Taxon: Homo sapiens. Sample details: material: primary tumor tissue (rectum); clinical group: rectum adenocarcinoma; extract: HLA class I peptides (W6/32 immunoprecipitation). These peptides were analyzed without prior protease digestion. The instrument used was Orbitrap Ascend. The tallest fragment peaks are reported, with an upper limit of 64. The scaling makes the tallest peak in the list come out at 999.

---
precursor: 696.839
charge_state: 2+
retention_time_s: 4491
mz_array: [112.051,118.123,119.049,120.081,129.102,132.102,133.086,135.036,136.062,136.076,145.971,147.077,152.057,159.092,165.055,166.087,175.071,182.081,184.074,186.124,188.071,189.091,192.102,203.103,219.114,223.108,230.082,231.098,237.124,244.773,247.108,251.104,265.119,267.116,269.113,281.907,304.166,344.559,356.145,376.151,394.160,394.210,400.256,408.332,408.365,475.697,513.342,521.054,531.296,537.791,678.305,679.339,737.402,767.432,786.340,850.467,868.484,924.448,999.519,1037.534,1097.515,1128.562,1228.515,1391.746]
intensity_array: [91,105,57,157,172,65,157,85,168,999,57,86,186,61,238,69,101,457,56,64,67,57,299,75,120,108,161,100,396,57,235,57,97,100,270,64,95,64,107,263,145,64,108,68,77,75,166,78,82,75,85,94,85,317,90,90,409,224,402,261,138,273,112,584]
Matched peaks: 182.081 (y(1) +Y), 269.113 (y(2) +S), 356.145 (y(3) +S), 767.432 (y(7)), 868.484 (y(8) +T), 999.519 (y(9) +M), 1128.562 (y(10) +E), 265.119 (b(2) +YT), 394.160 (b(3) +E), 924.448 (b(8)), 1037.534 (b(9) +I), 251.104 (y(2)-H2O), 850.467 (y(8)-H2O), 247.108 (b(2)-H2O), 376.151 (b(3)-H2O), 237.124 (a(2)), 147.077 (int SS-CO), 175.071 (int SS), 186.124 (int GK), 203.103 (int TE-CO), 231.098 (int TE), 400.256 (int TGKL), 136.076 (Imm-Y)
Rank 1: YTEMTGKLISSY
Probability: 99%
Protein match: Transmembrane protein 209 (TMEM209, Q96SK2); Species: Homo sapiens; Stretches of unproven order: Y1-T2, G6-L8